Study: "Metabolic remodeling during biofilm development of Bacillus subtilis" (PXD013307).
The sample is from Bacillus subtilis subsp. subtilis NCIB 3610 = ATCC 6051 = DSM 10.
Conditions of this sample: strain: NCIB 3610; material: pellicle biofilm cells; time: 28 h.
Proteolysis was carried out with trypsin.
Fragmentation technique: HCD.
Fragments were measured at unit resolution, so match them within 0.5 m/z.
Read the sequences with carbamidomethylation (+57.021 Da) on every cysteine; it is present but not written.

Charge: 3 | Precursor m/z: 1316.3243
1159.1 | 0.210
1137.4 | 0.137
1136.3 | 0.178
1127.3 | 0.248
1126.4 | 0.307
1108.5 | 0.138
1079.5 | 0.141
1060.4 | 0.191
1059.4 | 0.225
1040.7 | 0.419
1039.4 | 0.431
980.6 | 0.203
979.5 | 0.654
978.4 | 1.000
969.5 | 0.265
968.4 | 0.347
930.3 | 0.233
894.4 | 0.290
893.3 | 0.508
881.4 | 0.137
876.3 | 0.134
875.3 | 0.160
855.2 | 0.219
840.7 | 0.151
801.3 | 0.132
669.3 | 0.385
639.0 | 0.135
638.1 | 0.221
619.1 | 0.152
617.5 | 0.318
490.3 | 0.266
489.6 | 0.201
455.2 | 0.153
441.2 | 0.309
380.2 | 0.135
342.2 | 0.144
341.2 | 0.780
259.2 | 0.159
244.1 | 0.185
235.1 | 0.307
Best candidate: HPYTWGLLASMPTLESSGEEELTAIPGTPPDLTNPPK
Posterior probability: 90%
Modified residues: none; Theoretical neutral mass: 3945.9346 Da; Matched intensity: 69%; Backbone bonds with an ion: 15 of 36; Observed mass: 3945.951 Da; Order not fixed by the main ion series: H1-P2, Y3-L7, M11-S16, S17-I25, P30-D31, L32-T33, P36-K37
Assignments: 235.1 [b2]; 244.1 [y2]; 341.2 [y3]; 380.2 [b3-H2O]; 441.2 [y8²⁺]; 455.2 [y4]; 489.6 [y9²⁺]; 617.5 [y12²⁺]; 669.3 [y6]; 855.2 [b7]; 881.4 [y8]; 893.3 [b16²⁺]; 968.4 [b8]; 969.5 [b8 13C]; 978.4 [y9]; 979.5 [y9 13C]; 1039.4 [b9]; 1079.5 [y10]; 1108.5 [b10-H2O]; 1126.4 [b10]; 1127.3 [b10 13C]; 1136.3 [y11]; 1137.4 [y11 13C]